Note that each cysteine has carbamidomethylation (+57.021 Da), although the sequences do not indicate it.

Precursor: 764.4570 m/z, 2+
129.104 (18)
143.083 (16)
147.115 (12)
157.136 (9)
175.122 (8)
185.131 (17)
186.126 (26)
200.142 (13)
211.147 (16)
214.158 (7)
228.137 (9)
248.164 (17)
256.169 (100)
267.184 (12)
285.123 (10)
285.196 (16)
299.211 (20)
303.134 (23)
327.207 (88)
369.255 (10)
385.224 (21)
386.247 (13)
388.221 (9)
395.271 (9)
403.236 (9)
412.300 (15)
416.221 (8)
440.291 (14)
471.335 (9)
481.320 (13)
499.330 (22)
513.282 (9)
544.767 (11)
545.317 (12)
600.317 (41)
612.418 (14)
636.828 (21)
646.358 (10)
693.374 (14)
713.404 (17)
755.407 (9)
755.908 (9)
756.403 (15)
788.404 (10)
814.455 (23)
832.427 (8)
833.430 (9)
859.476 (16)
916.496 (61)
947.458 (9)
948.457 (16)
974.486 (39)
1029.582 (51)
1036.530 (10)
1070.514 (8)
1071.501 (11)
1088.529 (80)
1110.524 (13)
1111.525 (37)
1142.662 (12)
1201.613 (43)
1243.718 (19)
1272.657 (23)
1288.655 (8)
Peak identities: 129.104 -> y(1)-H2O, 147.115 -> y(1), 186.126 -> b(2), 200.142 -> y(2)-H2O, 228.137 -> internal IGG, 267.184 -> b(3)-H2O, 285.196 -> b(3), 386.247 -> b(4), 403.236 -> y(4), 471.335 -> a(5), 481.320 -> b(5)-H2O, 499.330 -> b(5), 612.418 -> b(6), 646.358 -> y(7), 859.476 -> y(10), 916.496 -> y(11), 1029.582 -> y(12), 1142.662 -> y(13), 1243.718 -> y(14)
Peptide candidates: {"GKVTIIGGGVSGVNAAK": "99%"}
Mods: none | Elemental formula: C66H118N20O21 | Mass error: +14.0 ppm | Explained intensity: 28% | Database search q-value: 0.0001 | Protein's organism: Carnobacterium maltaromaticum | Neutral mass: 1526.899 Da | Residues the ladder does not order: G1-K2, G8-V10, S11-V13, N14-A16
Apparently also in the isolation window: AALALNCTISQHTK, 2+, precursor 764.41. Ions: 143.083 -> b(2), 248.164 -> y(2), 256.169 -> b(3), 327.207 -> b(4), 385.224 -> y(3), 440.291 -> b(5), 513.282 -> y(4), 600.317 -> y(5), 713.404 -> y(6), 814.455 -> y(7), 974.486 -> y(8), 1088.529 -> y(9), 1201.613 -> y(10), 1272.657 -> y(11)

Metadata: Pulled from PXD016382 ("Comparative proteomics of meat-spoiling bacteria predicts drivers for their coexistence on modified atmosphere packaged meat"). Conditions of this sample: material: bacterial cells; medium: meat simulation medium; time: exponential growth phase. The digest was prepared with trypsin. Tandem mass spectra were obtained on Q Exactive HF-X by means of HCD fragmentation.